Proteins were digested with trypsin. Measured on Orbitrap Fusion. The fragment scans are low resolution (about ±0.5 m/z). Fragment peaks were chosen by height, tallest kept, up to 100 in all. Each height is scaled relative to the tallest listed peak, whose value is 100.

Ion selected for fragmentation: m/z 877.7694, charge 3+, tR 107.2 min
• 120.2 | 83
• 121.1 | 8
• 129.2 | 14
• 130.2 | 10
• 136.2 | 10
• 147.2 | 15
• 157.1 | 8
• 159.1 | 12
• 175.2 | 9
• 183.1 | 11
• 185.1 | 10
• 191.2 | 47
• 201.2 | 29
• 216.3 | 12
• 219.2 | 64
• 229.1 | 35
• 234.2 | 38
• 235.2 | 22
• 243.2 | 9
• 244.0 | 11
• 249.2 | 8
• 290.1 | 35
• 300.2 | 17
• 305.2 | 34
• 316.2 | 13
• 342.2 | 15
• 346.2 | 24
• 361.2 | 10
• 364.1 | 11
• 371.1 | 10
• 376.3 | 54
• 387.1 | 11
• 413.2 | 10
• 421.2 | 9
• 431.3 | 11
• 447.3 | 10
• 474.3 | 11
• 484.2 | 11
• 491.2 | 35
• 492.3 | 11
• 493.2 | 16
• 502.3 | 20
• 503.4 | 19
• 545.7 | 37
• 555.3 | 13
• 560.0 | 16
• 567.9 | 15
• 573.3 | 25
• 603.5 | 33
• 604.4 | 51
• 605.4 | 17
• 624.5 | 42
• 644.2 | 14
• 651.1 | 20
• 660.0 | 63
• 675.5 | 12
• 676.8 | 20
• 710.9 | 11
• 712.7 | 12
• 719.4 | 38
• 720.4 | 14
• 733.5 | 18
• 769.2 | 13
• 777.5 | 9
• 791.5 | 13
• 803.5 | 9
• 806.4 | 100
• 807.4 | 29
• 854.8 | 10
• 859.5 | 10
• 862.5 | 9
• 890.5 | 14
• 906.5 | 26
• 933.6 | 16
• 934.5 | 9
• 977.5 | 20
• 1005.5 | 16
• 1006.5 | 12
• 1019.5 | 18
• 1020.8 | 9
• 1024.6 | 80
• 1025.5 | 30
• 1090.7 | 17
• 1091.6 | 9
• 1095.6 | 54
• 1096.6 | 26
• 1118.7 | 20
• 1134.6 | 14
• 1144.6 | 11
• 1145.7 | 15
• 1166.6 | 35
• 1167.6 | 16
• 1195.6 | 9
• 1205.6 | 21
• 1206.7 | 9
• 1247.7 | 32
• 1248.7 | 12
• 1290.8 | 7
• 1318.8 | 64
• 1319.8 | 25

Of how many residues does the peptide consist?
24 amino acid residues.

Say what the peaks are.
147.2 = y1 +K | 234.2 = y2 +S | 305.2 = y3 +A | 376.3 = y4 +A | 491.2 = y5 +D | 604.4 = y6 +L | 719.4 = y7 +D | 806.4 = y8 +S | 1024.6 = y10 +FA | 1095.6 = y11 +A | 1166.6 = y12 +A | 1145.7 = y21++ | 229.1 = b2 +LD | 342.2 = b3 +L | 1005.5 = b8 | 1118.7 = b9 +L | 560.0 = b9++ | 1247.7 = b10 +E | 624.5 = b10++ | 1318.8 = b11 +A | 660.0 = b11++ | 733.5 = b12++ +F | 769.2 = b13++ +A | 129.2 = y1-H2O | 201.2 = a2 | 977.5 = a8 | 1090.7 = a9 | 1290.8 = a11 | 120.2 = imm. F | 136.2 = imm. Y | 492.3 = y5 13C | 605.4 = y6 13C | 807.4 = y8 13C | 1025.5 = y10 13C | 1096.6 = y11 13C | 1167.6 = y12 13C | 1248.7 = b10 13C | 1319.8 = b11 13C

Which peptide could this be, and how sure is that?
LDLSQYRELEAFAAFASDLDAASK [99%]

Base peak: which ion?
The peak at m/z 806.4 is assigned to y8, which represents the last 8 residues (SDLDAASK), charge 1+.

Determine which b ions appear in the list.
b2, b3, b8, b9, b10, b11, b12 and b13.

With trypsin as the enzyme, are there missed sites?
1 skipped, after R7.